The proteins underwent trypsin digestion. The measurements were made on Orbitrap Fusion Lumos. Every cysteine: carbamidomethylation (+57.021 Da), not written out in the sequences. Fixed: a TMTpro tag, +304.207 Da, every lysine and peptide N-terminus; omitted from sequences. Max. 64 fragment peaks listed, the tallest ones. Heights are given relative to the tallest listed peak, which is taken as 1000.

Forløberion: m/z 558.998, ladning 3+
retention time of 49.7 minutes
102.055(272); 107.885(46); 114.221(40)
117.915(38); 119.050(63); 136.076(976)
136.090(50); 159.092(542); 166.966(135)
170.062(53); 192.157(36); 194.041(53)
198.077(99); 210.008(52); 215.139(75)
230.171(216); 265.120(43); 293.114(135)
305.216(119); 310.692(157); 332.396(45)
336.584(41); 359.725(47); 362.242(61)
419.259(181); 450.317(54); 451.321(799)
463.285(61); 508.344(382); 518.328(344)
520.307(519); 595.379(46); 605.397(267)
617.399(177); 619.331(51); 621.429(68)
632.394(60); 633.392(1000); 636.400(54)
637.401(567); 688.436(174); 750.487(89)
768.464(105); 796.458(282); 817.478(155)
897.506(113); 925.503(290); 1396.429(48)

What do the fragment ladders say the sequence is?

The precursor ion (m/z 558.998, charge 3+) has a neutral mass of 1673.972 Da.

y ladder from the C-terminus, baseline water + proton = 19.018:
y1 451.321: +432.303 = K(+304.21)
y2 637.401: +186.080 = W
y3 750.487: +113.086 = L/I
Between the last y ion and the whole peptide (MH+): 924.49 = an unresolved gap

b series, read from the N-terminus, beginning at a proton (1.007):
b1 362.242: +361.235 = G with the terminal +304.21
b2 463.285: +101.043 = T
b3 520.307: +57.022 = G
b4 633.392: +113.085 = L/I
b5 796.458: +163.066 = Y
b6 925.503: +129.045 = E
Going from the last b ion to the whole peptide (MH+ minus water): 731.47 = an unresolved gap

Result: GTGLYELWK, 1673.964 Da (calculated). Telling L from I takes more than these masses.

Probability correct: 99%
Ions assigned: b4 (633.392), Y immonium (136.076), y1 (451.321), y2 (637.401), W immonium (159.092), b3 (520.307), b6 (925.503), b5 (796.458), E immonium (102.055), a4 (605.397), y2-NH3²⁺ (310.692), internal YE (293.114), intact tag (305.216), a6 (897.506), a5 (768.464), y3 (750.487), b1 (362.242), b2 (463.285), internal YE-CO (265.120)